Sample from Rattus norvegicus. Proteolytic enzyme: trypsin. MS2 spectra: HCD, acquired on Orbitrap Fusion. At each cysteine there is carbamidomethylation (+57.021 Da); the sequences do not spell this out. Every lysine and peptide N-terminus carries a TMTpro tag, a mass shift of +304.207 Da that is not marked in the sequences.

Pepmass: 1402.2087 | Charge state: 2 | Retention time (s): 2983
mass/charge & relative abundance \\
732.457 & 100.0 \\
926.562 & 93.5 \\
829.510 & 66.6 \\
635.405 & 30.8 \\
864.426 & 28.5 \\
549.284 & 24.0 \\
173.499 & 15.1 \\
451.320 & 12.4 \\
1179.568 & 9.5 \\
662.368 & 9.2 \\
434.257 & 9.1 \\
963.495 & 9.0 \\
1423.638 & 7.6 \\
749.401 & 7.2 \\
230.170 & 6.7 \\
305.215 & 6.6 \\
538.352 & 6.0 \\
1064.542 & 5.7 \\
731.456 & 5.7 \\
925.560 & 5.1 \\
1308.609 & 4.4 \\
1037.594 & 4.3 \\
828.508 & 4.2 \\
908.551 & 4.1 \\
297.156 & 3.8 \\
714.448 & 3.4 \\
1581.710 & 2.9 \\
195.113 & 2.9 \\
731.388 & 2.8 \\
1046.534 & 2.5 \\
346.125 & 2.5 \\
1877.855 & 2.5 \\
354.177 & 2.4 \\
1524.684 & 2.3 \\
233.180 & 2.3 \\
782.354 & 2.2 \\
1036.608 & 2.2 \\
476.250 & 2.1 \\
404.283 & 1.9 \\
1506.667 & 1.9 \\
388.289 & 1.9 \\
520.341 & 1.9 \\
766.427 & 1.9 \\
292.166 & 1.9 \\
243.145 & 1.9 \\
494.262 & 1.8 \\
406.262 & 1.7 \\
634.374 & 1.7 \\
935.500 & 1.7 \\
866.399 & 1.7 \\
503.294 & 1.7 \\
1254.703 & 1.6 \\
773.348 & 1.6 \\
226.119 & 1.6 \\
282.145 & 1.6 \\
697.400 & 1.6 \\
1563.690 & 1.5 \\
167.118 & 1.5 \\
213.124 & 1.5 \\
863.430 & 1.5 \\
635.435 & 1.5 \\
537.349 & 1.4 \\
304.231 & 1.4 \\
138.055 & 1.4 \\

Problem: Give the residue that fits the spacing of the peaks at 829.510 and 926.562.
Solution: Here the gap is 97.052, a match for proline (P) with its residue mass of 97.053.

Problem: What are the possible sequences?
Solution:
1. EDLSDVTDEDTGPAQPPPPSK (prob. 99%)

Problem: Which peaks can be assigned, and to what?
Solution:
y1+: 451.320
y2+: 538.352
y3+: 635.405
y4+: 732.457
y5+: 829.510
y6+: 926.562
b1+: 434.257
b2+: 549.284
b3+: 662.368
b4+: 749.401
b5+: 864.426
b6+: 963.495
b7+: 1064.542
b8+: 1179.568
b9+: 1308.609
b10+: 1423.638
b11+: 1524.684
b12+: 1581.710
b15+: 1877.855
y2-H2O+: 520.341
y4-H2O+: 714.448
y6-H2O+: 908.551
y7-H2O+: 1036.608
y7-NH3+: 1037.594
b4-H2O+: 731.388
b7-H2O+: 1046.534
b11-H2O+: 1506.667
b12-H2O+: 1563.690
a1+: 406.262
a3+: 634.374
a6+: 935.500
internal PP-CO: 167.118
internal PP: 195.113
internal QP: 226.119
internal PPS: 282.145
internal PPP: 292.166
internal PAQ: 297.156
internal TDE: 346.125
internal GPAQ: 354.177
internal PPPPS: 476.250
intact tag: 305.215

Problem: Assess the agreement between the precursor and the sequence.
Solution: m/z (calc) = 1402.2101; error = -1.0 ppm.

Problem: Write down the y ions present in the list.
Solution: y1, y2, y3, y4, y5 and y6.

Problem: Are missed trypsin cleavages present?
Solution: None were missed.